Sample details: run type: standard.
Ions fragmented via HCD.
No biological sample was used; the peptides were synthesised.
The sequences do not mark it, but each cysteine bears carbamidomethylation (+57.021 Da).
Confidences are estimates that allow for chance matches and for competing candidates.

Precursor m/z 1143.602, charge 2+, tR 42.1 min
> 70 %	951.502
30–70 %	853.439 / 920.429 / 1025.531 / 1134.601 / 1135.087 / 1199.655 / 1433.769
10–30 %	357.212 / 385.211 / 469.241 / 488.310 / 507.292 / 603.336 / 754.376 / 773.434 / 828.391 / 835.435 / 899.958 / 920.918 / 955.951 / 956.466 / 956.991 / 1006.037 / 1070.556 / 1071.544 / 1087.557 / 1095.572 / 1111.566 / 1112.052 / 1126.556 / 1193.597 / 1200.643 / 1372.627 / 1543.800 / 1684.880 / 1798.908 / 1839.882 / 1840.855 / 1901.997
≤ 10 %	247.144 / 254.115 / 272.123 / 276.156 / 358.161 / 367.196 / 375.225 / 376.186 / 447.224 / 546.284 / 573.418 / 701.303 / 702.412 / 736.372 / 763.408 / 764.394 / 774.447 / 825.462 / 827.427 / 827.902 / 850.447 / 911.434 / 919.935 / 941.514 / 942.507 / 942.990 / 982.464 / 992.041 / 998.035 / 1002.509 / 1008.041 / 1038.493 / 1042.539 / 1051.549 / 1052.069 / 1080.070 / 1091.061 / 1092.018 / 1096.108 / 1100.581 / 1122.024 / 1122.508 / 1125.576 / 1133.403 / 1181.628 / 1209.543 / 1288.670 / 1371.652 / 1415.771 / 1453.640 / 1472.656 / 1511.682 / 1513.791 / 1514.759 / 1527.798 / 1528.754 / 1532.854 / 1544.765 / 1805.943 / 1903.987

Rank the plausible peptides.
PSSLPGSQVPHPTLDAVDLVEK, almost certain

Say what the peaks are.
{"y2": 276.156, "y3": 375.225, "y4": 488.310, "y5": 603.336, "y6": 702.412, "y7": 773.434, "y11": 1199.655, "y13": 1433.769, "y14": 1532.854, "y18": 1901.997, "y18^2": 951.502, "y19^2": 1008.041, "y20^2": 1051.549, "b3": 272.123, "b4": 385.211, "b8": 754.376, "b9": 853.439, "b11": 1087.557, "b15": 1513.791, "b18": 1798.908, "b18^2": 899.958, "b20^2": 1006.037, "b21^2": 1070.556, "y3-18": 357.212, "y11-18": 1181.628, "y13-18": 1415.771, "y18-18^2": 942.507, "y18-17^2": 942.990, "y20-18^2": 1042.539, "b3-18": 254.115, "b4-18": 367.196, "b8-18": 736.372, "b9-18": 835.435, "parent-18^2": 1134.601, "parent-17^2": 1135.087, "int(PGSQV)": 469.241}

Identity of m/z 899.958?
The annotation at m/z 899.958 is b18^2, which stands for the first 18 residues (PSSLPGSQVPHPTLDAVD), charge 2+.

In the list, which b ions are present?
b3, b4, b8, b9, b11, b15, b18, b20 and b21.

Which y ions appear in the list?
y2, y3, y4, y5, y6, y7, y11, y13, y14, y18, y19 and y20.